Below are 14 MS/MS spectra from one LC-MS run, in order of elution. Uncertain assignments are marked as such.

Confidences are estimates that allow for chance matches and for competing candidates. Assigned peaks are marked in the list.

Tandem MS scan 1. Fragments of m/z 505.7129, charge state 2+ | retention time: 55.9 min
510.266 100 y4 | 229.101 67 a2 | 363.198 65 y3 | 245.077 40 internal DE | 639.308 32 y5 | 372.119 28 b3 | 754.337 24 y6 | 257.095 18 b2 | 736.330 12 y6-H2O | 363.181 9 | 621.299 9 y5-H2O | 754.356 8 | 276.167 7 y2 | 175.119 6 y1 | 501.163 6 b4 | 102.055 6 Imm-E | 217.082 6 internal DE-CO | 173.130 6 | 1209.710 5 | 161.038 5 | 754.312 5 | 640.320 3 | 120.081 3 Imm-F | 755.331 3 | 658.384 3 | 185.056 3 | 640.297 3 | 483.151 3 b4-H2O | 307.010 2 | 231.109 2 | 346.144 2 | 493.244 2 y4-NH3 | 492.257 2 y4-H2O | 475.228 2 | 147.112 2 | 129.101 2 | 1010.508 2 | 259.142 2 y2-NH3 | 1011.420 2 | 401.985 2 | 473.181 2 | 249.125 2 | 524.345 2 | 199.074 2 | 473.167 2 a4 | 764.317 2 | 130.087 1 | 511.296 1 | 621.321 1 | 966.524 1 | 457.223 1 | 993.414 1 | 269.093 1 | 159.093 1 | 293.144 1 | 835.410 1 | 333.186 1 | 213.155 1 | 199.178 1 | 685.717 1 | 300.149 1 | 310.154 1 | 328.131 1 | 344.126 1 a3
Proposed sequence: C(pyrocam)IDEFSTR
Match confidence: 75%
Competing matches: none in contention

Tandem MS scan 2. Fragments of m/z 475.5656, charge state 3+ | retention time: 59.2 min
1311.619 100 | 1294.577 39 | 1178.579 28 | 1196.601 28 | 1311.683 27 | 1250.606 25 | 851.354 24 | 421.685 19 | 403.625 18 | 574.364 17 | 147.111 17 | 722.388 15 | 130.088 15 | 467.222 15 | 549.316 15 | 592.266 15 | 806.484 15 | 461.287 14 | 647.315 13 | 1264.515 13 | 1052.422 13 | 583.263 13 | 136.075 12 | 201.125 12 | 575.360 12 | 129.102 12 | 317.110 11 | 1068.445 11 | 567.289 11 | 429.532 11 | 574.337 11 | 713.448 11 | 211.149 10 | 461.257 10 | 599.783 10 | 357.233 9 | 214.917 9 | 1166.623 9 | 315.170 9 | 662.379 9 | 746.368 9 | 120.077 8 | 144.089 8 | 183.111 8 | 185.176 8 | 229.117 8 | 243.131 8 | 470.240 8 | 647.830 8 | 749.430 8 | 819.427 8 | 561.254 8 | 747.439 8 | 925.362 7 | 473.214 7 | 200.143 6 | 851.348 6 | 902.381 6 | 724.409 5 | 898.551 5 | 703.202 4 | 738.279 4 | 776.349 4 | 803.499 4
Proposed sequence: no confident match

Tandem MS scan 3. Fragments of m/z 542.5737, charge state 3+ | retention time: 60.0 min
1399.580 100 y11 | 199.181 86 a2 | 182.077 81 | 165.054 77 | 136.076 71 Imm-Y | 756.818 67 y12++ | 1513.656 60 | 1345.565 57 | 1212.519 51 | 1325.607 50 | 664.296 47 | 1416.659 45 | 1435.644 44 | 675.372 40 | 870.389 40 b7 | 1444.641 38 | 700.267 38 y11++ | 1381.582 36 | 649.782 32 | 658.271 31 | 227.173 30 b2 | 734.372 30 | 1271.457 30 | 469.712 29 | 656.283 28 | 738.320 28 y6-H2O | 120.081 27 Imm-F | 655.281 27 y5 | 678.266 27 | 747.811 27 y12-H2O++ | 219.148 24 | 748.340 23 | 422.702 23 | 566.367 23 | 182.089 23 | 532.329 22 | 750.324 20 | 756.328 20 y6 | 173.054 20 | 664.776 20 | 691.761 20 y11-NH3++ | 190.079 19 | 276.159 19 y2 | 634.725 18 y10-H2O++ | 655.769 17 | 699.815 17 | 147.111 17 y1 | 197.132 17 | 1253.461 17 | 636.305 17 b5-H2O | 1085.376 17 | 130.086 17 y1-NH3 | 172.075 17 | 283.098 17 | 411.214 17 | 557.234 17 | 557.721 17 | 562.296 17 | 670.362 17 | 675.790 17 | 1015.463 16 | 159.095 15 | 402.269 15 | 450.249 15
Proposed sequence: LLLEFTDTSYEEK plus a calcium ion in place of two protons (+37.947 Da), site not determined
Match confidence: 90%
Competing matches: none in contention
Taxon: Pan troglodytes

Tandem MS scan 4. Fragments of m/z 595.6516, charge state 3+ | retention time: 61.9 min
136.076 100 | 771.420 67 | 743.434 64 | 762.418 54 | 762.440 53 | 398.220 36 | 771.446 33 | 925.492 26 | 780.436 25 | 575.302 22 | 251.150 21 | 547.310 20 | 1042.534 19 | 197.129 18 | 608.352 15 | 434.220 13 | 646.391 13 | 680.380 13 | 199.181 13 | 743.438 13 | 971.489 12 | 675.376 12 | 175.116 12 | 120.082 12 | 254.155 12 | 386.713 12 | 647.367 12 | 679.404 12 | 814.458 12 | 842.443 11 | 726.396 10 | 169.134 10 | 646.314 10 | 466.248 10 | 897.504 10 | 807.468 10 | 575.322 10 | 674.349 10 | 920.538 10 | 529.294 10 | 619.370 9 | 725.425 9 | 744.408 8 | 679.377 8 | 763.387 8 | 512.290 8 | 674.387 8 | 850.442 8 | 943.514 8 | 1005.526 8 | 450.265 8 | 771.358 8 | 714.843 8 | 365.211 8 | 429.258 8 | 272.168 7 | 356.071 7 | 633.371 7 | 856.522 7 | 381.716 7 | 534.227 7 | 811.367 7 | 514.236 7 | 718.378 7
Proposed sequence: unknown

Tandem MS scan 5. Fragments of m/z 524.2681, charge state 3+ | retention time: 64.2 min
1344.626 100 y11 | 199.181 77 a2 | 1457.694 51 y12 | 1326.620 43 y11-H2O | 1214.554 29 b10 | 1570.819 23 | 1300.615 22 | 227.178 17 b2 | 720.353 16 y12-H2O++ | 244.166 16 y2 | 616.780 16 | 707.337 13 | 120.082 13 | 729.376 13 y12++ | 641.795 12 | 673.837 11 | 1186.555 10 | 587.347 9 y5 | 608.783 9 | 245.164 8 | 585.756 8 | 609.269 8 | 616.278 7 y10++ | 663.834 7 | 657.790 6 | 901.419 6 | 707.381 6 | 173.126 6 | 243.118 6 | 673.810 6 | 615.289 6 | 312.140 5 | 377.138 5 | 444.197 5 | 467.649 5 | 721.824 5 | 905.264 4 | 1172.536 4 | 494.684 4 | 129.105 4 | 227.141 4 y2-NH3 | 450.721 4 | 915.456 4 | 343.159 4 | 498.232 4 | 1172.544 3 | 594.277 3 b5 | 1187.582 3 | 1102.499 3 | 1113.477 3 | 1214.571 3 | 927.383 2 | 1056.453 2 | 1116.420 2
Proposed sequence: LILSENYLTELPK with a calcium ion in place of two protons (+37.947 Da) (unlocalised)
Match confidence: 90%
Competing matches: none in contention

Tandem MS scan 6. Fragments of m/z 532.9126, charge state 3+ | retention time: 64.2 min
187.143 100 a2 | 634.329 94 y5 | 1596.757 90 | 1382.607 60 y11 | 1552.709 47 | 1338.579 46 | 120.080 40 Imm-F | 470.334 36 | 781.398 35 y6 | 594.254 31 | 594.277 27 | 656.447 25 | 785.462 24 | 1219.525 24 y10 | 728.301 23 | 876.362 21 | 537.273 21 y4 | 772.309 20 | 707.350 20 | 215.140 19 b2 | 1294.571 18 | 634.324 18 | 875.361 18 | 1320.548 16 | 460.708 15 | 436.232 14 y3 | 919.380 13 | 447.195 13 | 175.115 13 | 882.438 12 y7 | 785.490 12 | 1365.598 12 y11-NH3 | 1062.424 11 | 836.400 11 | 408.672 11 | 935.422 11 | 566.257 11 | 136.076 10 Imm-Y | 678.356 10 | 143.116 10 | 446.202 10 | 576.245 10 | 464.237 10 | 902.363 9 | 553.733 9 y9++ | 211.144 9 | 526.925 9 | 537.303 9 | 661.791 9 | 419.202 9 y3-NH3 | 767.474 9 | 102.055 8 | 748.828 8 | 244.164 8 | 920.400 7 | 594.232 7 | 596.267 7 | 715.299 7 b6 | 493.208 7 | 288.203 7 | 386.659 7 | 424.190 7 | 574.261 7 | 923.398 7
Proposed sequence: TLYLADTFPTNFR, carrying a calcium ion in place of two protons (+37.947 Da) at an undetermined site
Match confidence: 90%
Competing matches: none in contention

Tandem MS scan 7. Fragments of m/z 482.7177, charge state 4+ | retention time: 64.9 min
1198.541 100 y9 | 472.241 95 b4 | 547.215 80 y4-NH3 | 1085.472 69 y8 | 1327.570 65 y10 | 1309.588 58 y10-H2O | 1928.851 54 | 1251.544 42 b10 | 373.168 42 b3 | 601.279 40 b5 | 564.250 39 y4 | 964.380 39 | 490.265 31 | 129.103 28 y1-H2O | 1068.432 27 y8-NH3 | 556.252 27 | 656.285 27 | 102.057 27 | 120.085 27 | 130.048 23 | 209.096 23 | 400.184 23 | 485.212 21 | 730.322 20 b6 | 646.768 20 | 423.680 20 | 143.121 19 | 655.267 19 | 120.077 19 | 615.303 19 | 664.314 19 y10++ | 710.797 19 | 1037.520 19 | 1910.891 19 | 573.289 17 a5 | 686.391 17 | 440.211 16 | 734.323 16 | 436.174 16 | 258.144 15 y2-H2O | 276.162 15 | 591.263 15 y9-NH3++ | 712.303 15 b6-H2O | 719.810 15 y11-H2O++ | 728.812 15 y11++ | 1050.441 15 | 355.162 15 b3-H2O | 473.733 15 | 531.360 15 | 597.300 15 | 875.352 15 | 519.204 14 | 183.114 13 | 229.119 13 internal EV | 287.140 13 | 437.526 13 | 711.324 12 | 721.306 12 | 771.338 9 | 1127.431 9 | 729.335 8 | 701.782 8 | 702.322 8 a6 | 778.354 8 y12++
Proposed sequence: DKEVEELLQEIQC(cam)EK and a potassium ion in place of a proton (+37.956 Da), position not fixed by the fragments
Match confidence: 90%
Competing matches: none in contention

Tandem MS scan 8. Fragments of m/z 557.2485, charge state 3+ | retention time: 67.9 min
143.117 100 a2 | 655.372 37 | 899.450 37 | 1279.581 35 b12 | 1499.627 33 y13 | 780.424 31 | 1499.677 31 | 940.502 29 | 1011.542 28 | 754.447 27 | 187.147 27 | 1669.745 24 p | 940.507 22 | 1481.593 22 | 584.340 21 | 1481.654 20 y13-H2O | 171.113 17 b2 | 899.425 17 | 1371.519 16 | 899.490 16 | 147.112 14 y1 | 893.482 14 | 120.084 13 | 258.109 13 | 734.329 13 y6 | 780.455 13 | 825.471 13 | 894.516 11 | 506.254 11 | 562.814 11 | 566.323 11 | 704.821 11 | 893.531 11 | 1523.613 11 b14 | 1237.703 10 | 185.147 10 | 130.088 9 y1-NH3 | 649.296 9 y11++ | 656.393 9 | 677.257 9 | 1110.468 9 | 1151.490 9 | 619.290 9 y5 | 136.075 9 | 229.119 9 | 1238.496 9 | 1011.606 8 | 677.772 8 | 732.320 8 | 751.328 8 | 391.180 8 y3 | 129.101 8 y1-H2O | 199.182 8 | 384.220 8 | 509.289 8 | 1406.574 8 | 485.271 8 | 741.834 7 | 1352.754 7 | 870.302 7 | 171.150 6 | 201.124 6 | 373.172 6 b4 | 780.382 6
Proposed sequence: GLSDELALVDLDEDK with a calcium ion in place of two protons (+37.947 Da) (unlocalised)
Match confidence: 40%
Competing matches: none in contention

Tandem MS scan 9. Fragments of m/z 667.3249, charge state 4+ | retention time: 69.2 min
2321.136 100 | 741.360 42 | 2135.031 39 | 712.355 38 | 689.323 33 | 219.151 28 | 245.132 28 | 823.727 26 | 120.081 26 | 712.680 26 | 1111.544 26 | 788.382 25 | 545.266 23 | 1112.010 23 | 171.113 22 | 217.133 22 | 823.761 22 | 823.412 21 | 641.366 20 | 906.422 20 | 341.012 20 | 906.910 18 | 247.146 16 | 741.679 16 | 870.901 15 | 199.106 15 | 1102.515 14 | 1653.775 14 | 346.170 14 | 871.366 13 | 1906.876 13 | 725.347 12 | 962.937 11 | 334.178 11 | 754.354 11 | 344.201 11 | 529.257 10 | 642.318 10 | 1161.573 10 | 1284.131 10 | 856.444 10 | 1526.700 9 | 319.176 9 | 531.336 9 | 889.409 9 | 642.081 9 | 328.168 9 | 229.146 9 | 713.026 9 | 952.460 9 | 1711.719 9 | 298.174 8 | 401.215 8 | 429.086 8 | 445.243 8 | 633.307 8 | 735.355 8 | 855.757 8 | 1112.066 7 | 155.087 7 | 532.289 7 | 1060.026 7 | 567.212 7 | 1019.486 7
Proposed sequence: unassigned

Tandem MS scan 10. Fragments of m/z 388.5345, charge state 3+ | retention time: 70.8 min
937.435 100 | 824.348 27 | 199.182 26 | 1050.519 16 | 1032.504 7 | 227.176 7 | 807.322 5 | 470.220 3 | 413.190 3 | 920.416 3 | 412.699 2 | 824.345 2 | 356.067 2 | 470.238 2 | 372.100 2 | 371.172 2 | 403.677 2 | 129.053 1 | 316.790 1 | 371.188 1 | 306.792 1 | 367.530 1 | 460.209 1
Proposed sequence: unidentified

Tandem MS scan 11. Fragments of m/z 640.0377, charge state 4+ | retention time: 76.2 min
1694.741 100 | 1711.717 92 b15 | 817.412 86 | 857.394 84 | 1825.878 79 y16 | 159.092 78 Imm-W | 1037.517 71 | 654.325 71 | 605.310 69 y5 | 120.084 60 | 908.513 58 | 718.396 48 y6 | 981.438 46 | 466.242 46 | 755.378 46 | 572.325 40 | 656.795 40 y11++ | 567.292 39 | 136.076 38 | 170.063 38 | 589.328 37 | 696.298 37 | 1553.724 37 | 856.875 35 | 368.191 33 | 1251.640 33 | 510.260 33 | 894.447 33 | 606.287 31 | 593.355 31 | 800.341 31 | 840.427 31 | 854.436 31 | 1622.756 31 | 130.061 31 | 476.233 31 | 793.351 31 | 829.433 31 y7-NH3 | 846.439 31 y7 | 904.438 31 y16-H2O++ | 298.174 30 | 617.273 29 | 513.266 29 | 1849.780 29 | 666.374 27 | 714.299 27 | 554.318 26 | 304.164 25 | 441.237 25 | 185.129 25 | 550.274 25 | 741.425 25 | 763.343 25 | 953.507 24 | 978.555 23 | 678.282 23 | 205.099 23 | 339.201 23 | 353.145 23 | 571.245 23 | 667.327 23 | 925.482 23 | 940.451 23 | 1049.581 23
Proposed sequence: WNTDNTLGTEIAIEDQIC(cam)QGLK with a calcium ion in place of two protons (+37.947 Da) (unlocalised)
Match confidence: 40%
Competing matches: none in contention

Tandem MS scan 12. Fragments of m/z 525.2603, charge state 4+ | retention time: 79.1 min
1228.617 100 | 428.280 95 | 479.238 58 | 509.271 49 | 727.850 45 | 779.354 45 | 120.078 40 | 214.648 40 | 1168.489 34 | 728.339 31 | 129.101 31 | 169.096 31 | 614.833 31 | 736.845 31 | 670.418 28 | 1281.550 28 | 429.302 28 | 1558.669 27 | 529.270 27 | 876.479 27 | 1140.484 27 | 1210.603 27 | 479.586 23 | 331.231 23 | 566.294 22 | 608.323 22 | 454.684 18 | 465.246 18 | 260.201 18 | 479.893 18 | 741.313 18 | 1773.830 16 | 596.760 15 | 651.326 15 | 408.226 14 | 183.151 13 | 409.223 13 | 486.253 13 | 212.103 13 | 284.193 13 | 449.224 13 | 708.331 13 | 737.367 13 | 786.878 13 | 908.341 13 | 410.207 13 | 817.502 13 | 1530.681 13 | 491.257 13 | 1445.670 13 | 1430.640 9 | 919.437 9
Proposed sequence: unknown

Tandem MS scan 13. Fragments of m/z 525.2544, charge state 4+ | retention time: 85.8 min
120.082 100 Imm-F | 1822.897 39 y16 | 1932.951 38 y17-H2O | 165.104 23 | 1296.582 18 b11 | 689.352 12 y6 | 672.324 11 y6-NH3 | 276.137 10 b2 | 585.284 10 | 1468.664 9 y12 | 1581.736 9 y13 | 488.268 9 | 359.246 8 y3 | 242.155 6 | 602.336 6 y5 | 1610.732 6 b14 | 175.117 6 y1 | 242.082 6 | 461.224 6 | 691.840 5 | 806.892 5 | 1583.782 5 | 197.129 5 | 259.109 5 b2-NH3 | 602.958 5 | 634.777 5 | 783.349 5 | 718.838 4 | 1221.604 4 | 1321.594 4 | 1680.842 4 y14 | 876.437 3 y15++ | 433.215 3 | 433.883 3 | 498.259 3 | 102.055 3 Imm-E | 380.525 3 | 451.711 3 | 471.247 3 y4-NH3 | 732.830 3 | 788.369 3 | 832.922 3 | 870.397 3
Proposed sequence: FQAAVLEELQELSNEALR + a calcium ion in place of two protons (+37.947 Da) (site open)
Match confidence: 90%
Competing matches: none in contention
Taxon: Pan troglodytes

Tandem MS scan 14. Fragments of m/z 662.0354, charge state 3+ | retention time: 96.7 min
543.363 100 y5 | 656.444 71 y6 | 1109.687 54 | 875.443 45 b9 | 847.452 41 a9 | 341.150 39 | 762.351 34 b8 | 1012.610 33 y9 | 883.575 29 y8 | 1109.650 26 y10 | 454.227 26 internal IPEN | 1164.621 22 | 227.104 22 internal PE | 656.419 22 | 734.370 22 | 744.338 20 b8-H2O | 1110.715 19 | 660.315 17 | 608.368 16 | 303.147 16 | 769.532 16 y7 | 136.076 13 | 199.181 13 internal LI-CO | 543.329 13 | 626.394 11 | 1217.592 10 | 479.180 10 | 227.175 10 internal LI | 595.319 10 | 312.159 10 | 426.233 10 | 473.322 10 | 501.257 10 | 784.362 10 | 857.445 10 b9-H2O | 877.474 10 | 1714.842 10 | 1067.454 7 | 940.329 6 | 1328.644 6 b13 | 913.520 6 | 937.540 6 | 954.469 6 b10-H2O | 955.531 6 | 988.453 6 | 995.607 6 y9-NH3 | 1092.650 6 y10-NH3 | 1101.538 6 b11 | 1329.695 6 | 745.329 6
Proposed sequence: IGGFGLC(cam)GIPENLIAALLR
Match confidence: 90%
Competing matches: none in contention
Modified residues: carbamidomethylation on C7 | Theoretical neutral mass: 1983.0976 Da | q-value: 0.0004 | Taxon: Pan troglodytes

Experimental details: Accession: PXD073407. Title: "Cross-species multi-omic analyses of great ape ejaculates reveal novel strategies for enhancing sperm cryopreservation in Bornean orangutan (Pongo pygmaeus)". Species in the dataset: Pan troglodytes and Pongo pygmaeus. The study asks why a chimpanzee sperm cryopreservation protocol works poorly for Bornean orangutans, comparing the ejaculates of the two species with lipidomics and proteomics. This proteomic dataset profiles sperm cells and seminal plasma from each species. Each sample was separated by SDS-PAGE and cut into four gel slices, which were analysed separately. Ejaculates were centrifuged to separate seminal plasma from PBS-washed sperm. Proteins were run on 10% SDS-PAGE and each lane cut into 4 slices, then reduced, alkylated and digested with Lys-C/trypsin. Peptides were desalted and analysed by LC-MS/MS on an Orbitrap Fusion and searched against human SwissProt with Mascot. The sample: material: sperm cells. Proteolysis was carried out with trypsin. These spectra were measured on Orbitrap Fusion.